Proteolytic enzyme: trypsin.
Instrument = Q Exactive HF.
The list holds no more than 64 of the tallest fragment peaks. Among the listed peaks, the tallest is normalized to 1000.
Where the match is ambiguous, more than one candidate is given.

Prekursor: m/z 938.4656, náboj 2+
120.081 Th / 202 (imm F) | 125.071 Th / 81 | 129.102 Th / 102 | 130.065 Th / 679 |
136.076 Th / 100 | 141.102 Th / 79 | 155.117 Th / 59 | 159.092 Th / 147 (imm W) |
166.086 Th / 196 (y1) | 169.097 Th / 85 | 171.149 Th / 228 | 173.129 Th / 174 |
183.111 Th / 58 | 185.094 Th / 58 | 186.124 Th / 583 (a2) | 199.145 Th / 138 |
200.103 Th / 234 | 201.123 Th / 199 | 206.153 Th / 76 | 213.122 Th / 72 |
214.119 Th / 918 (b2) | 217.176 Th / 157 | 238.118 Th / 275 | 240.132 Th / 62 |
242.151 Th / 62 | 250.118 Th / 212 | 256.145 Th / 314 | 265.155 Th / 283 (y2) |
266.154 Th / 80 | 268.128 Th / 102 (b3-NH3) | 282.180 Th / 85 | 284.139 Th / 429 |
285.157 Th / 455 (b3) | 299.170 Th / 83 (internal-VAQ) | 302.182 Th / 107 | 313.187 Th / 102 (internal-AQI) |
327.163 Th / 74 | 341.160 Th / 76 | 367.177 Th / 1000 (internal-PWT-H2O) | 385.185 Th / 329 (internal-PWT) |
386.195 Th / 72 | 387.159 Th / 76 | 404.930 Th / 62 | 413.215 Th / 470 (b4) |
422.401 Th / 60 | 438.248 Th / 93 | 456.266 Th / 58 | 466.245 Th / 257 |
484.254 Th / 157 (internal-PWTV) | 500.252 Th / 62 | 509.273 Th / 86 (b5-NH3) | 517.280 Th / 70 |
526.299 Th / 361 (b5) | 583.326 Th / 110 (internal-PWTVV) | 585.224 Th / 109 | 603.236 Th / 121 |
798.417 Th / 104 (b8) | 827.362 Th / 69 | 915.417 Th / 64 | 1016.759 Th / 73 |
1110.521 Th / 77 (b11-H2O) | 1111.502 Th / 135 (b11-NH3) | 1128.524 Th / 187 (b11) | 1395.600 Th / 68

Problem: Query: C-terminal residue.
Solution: Phenylalanine, i.e. F.

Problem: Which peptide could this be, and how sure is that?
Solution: NVAQISGQNSEPWTVVF
Confidence: almost certain, 99%